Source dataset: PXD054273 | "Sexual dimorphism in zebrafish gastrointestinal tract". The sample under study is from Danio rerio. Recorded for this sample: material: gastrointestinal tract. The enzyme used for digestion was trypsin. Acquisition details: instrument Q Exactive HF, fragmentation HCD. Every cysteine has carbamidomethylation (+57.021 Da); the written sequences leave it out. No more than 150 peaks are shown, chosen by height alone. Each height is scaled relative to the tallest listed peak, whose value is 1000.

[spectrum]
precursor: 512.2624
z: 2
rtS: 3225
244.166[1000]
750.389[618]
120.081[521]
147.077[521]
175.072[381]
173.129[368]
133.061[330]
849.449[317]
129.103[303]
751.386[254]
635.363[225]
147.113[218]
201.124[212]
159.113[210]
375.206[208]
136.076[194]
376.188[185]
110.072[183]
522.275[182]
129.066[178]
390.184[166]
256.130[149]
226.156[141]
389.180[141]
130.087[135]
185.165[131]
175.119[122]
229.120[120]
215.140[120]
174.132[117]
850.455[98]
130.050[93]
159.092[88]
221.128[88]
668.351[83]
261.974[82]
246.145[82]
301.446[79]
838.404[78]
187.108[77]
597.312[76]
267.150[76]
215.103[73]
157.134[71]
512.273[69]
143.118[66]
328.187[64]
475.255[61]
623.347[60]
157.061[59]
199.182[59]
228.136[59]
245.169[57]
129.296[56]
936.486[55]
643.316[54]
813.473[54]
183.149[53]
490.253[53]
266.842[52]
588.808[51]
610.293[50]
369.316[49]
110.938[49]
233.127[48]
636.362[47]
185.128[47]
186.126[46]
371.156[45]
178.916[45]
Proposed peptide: SSVDLFMPK (confidence 99%)
Molecular formula: C46H74N10O14S; Error: -0.4 ppm; Bond coverage: 8 of 8; Precursor neutral mass: 1022.510 Da; Order not fixed by the main ion series: none
Ion assignments: 147.113 y1, 244.166 y2, 375.206 y3, 522.275 y4, 635.363 y5, 750.389 y6, 849.449 y7, 936.486 y8, 175.072 b2, 129.103 y1-H2O, 130.087 y1-NH3, 226.156 y2-H2O, 157.061 b2-H2O, 256.130 b3-H2O, 371.156 b4-H2O, 147.077 a2, 246.145 a3, 159.113 internal SV-CO, 187.108 internal SV, 201.124 internal DL-CO, 215.103 internal VD, 229.120 internal DL, 328.187 internal VDL, 376.188 internal DLF, 475.255 internal VDLF, 120.081 imm. F, 245.169 y2 M+1, 636.362 y5 M+1, 751.386 y6 M+1, 850.455 y7 M+1